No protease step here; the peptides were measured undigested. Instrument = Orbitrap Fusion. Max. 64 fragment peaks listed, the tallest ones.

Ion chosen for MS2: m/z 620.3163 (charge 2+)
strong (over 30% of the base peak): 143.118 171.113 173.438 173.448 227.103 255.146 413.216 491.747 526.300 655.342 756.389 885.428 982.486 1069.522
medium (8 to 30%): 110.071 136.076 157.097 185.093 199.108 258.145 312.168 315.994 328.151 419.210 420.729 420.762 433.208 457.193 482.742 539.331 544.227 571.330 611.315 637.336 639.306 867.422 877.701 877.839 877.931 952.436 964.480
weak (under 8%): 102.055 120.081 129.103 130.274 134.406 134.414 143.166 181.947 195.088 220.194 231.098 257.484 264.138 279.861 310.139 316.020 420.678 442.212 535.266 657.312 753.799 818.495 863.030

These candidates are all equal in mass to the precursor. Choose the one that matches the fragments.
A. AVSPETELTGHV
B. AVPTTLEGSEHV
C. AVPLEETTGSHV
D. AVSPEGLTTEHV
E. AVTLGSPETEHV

AVSPETELTGHV, labeled A. Matches among the b and y ions: 13 for A, 4 for B, 4 for C, 9 for D and 4 for E.

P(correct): 0.99
Fragment matches: 756.389 (y7); 491.747 (y9 2+); 143.118 (a2); 982.486 (y9); 885.428 (y8); 171.113 (b2); 1069.522 (y10); 413.216 (y4); 255.146 (y2); 526.300 (y5); 227.103 (int PE); 655.342 (y6); 312.168 (y3); 157.097 (int SP-CO); 110.071 (immonium H); 185.093 (int SP); 199.108 (int PE-CO); 482.742 (y9-H2O 2+); 867.422 (y8-H2O); 258.145 (b3); 611.315 (parent-H2O 2+); 637.336 (y6-H2O); 457.193 (int PETE); 964.480 (y9-H2O); 328.151 (int PET); 310.139 (int PET-H2O); 195.088 (int GH); 535.266 (y10 2+); 102.055 (immonium E); 231.098 (int ET)